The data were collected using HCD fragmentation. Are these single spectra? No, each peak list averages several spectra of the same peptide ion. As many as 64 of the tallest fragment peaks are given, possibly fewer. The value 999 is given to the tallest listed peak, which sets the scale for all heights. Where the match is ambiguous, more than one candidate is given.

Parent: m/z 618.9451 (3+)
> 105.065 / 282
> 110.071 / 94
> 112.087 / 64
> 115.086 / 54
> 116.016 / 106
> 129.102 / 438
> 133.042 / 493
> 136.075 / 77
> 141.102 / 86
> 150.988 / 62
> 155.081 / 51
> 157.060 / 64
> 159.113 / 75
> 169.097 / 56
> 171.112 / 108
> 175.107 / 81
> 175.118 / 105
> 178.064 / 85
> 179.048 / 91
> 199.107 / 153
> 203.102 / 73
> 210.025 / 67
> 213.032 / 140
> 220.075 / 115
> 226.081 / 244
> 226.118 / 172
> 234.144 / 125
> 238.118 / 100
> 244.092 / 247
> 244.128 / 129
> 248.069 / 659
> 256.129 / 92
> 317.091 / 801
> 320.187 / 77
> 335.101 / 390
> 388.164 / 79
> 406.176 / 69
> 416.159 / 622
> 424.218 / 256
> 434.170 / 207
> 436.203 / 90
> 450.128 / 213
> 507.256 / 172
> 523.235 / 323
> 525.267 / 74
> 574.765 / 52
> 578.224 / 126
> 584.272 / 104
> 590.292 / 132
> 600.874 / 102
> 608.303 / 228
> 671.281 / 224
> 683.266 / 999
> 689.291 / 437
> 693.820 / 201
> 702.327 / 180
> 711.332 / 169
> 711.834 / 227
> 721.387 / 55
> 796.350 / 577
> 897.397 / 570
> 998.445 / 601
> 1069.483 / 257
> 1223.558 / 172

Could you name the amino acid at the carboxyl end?
S = serine.

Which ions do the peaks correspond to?
133.042 immonium C(cam), 141.102 PA-CO internal, 155.081 GP internal, 169.097 PA internal, 171.112 PT-CO internal, 175.107 TT-CO internal, 199.107 PT internal, 203.102 TT internal, 220.075 a2, 226.118 GPA internal, 234.144 y2, 238.118 PTG-H2O internal, 244.128 DK internal, 248.069 b2, 256.129 PTG internal, 317.091 b3-H2O, 335.101 b3, 406.176 a4, 416.159 b4-H2O, 424.218 PTGPA internal, 434.170 b4, 436.203 y4, 450.128 C[Carbamidomethyl]SSD internal, 523.235 y5, 525.267 PTGPAT internal, 574.765 y11-H2O++, 671.281 b7-H2O, 683.266 y6, 689.291 b7, 702.327 y14-H2O++, 711.332 y14++, 711.834 y14++ iso1, 796.350 y7, 897.397 y8, 998.445 y9, 1069.483 y10, 1223.558 y12

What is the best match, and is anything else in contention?
#1 SC[Carbamidomethyl]SVPTGPATTIC[Carbamidomethyl]SSDKS - confident, 99%

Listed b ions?
b2, b3, b4 and b7.

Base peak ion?
The peak at m/z 683.266 comes from y6, that is, the last 6 residues (CSSDKS), charge 1+.

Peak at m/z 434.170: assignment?
m/z 434.170 is assigned as b4, that is, the first 4 residues (SCSV), charge 1+.